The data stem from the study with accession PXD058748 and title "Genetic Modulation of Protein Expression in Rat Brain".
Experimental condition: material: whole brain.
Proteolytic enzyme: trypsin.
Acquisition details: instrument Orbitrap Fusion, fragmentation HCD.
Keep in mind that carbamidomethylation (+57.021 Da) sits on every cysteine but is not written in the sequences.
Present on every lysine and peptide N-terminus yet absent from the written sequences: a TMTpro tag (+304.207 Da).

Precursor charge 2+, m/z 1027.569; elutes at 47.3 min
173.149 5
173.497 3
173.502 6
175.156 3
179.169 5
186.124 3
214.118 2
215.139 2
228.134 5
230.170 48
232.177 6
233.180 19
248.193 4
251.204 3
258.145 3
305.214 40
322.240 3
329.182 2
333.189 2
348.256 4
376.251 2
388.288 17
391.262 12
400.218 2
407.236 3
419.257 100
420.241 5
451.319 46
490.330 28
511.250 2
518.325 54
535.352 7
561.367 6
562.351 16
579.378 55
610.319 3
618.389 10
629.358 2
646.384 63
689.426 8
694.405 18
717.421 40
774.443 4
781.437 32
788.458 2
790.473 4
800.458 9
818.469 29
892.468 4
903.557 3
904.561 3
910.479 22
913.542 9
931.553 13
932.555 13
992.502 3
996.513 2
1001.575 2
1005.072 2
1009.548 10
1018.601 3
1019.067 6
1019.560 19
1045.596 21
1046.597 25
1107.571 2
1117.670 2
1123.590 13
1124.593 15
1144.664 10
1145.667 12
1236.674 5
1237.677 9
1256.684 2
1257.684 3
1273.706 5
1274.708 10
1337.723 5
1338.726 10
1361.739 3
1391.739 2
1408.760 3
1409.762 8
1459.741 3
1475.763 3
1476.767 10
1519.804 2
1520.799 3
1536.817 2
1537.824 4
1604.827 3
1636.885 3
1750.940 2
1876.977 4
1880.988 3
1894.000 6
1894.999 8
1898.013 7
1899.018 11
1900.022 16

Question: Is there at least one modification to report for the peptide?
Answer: No, none.

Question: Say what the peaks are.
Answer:
| m/z | ion |
|---|---|
| 451.319 | y1 |
| 579.378 | y2 |
| 694.405 | y3 |
| 781.437 | y4 |
| 910.479 | y5 |
| 1009.548 | y6 |
| 1123.590 | y7 |
| 1236.674 | y8 |
| 1337.723 | y9 |
| 1408.760 | y10 |
| 1536.817 | y11 |
| 419.257 | b1 |
| 518.325 | b2 |
| 646.384 | b3 |
| 717.421 | b4 |
| 818.469 | b5 |
| 931.553 | b6 |
| 1045.596 | b7 |
| 1144.664 | b8 |
| 1273.706 | b9 |
| 1475.763 | b11 |
| 561.367 | y2-H2O |
| 562.351 | y2-NH3 |
| 892.468 | y5-H2O |
| 1391.739 | y10-NH3 |
| 1519.804 | y11-NH3 |
| 629.358 | b3-NH3 |
| 800.458 | b5-H2O |
| 913.542 | b6-H2O |
| 1256.684 | b9-NH3 |
| 391.262 | a1 |
| 490.330 | a2 |
| 618.389 | a3 |
| 689.426 | a4 |
| 790.473 | a5 |
| 903.557 | a6 |
| 1019.067 | parent-NH3(2+) |
| 186.124 | NV-CO internal |
| 214.118 | NV internal |
| 215.139 | TL internal |
| 228.134 | VQ internal |
| 329.182 | TLN internal |
| 400.218 | VQAT internal |
| 305.214 | intact tag |
| 932.555 | b6+i |
| 1046.597 | b7+i |
| 1124.593 | y7+i |
| 1145.667 | b8+i |
| 1257.684 | b9-NH3+i |
| 1520.799 | y11-NH3+i |

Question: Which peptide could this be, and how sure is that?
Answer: NVQATLNVESDQK
Reliability: confident
Lower-ranked matches: none in contention

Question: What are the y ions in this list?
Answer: y1, y2, y3, y4, y5, y6, y7, y8, y9, y10 and y11.

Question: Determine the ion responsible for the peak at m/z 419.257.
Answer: What appears at m/z 419.257 is b1, namely the first residue (N), charge 1+.